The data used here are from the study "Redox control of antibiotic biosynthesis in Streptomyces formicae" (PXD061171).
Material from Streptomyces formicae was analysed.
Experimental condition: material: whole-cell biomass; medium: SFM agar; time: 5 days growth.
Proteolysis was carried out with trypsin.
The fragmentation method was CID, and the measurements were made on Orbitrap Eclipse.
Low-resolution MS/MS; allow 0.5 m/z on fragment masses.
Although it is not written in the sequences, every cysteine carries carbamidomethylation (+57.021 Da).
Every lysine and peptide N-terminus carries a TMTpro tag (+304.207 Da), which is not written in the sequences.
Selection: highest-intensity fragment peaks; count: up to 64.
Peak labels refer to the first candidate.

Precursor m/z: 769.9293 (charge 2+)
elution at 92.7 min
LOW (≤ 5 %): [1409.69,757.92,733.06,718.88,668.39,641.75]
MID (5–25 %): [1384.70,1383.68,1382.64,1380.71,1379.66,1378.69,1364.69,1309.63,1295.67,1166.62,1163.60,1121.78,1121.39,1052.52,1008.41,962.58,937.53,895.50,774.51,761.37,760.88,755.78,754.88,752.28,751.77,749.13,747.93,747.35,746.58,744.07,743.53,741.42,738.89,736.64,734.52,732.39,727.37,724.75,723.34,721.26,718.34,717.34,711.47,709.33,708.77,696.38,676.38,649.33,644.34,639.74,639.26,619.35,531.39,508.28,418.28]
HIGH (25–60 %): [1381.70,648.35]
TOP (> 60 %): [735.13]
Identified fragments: y4 418.28, y5 +L 531.39, y6 +L 644.34, y11 1163.60, b4 619.35, b6 +FE 895.50, b8 +LL 1121.78, b11 +GAD 1364.69, prec-H2O^2 760.88
Rank 1: AGSVFELLGADR (very likely, 90%)
Theoretical neutral mass: 1537.8425 Da
Cleavages seen: 6 of 11
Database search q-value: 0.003
Organism: Streptomyces formicae
Residues the ladder does not order: G2-V4, F5-E6, G9-D11